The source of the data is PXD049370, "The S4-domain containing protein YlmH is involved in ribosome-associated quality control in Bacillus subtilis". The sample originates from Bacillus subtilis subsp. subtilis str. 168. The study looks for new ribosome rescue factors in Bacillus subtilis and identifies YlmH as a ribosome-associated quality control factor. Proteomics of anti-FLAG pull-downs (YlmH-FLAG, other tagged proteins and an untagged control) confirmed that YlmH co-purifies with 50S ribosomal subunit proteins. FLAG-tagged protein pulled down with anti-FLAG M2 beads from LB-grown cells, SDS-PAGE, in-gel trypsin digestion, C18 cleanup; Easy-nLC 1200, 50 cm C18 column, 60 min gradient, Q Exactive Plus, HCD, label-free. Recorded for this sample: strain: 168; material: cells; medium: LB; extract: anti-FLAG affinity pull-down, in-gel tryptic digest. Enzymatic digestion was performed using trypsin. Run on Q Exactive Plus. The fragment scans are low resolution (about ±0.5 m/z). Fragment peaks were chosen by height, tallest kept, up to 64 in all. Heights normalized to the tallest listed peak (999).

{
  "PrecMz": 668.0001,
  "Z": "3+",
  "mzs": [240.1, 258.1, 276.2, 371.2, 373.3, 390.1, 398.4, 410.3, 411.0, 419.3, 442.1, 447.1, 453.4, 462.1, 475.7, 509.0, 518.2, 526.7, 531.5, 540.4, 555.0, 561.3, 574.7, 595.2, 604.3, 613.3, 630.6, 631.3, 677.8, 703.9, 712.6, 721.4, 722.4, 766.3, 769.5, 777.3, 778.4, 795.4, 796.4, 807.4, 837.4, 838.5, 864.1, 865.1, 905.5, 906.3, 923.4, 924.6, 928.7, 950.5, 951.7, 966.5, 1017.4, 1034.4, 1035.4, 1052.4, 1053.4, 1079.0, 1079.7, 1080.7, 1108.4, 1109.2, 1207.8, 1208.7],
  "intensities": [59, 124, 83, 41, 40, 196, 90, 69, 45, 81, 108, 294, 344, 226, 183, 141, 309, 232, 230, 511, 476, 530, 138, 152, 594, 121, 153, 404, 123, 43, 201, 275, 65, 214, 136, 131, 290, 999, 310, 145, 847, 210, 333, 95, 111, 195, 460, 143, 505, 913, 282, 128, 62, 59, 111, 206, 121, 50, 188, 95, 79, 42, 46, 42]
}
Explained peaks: 276.2 y2 | 390.1 y3 | 447.1 y4 | 561.3 y5 | 795.4 y7 | 923.4 y8 | 1052.4 y9 | 526.7 y9^2 | 966.5 y17^2 | 766.3 b7 | 837.4 b8 | 419.3 b8^2 | 950.5 b9 | 475.7 b9^2 | 1079.7 b10 | 540.4 b10^2 | 1207.8 b11 | 604.3 b11^2 | 677.8 b12^2 | 721.4 b13^2 | 778.4 b14^2 | 864.1 b16^2 | 928.7 b17^2 | 258.1 y2-18 | 373.3 y3-17 | 777.3 y7-18 | 905.5 y8-18 | 1034.4 y9-18 | 1035.4 y9-17 | 595.2 b11-18^2 | 712.6 b13-18^2 | 769.5 b14-18^2 | 906.3 y8-17 or y16-18^2 | 796.4 y7 isotope | 838.5 b8 isotope | 924.6 y8 isotope | 951.7 b9 isotope | 1053.4 y9 isotope | 1080.7 b10 isotope | 1208.7 b11 isotope
Interpretation: ATEHITLAIEQFSNGNEK
Conf.: 99%
Modifications: none; Molecular formula: C86H136N24O31; Calculated mass: 2000.9803 Da; Precursor mass error: -0.9 ppm; Intensity explained: 75%; Cleavages seen: 12 of 17; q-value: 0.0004; Measured neutral mass: 2000.978 Da; Order not shown by the fragments: T2-L7